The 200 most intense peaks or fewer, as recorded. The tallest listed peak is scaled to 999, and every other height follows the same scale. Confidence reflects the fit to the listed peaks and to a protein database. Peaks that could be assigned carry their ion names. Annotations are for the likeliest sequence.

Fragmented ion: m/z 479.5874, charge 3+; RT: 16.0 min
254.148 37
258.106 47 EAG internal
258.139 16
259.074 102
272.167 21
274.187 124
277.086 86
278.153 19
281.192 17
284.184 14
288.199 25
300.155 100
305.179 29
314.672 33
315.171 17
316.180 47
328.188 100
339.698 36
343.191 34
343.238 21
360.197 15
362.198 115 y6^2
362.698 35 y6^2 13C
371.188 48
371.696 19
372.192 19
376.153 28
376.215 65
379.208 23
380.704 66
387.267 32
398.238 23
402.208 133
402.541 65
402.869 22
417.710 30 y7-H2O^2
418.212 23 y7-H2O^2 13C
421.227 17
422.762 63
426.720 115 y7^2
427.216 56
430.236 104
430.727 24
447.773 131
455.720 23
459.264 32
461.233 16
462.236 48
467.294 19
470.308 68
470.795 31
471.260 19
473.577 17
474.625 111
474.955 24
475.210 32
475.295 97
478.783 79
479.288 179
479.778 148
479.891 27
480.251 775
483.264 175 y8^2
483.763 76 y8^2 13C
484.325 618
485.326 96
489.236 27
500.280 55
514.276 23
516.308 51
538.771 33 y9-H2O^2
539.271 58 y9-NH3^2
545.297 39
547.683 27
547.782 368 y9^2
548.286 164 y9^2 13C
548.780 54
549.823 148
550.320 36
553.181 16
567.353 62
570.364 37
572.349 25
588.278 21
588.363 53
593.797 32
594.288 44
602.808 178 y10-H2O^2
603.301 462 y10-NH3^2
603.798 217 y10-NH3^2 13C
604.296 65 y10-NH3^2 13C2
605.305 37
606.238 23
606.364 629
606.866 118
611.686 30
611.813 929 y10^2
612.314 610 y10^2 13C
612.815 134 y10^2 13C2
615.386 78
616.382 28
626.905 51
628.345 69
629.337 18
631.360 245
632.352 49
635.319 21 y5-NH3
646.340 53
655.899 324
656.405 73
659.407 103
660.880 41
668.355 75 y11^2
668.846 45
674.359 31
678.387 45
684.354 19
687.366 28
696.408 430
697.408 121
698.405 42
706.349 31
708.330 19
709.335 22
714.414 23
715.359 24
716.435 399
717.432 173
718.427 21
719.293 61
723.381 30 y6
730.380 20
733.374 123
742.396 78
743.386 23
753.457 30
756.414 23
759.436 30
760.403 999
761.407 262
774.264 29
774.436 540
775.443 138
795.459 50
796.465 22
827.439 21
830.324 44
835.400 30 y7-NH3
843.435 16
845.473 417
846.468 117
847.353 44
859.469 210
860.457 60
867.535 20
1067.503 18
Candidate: TLQEIEAGTYRR
Estimated confidence: 0.99
Runners-up: -
Modified residues: none | Precursor mass error: -1.1 ppm | Cleavages seen: 6 of 11 | Organism: Myxococcus xanthus | Order not fixed by the main ion series: A7-R12

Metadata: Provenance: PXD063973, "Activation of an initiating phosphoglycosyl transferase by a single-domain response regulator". The sample analysed here came from Myxococcus xanthus DK 1622. Sample conditions: strain: DK1622 background; material: cells. Protein digestion was performed with trypsin. Acquisition details: instrument Orbitrap Exploris 480, fragmentation HCD.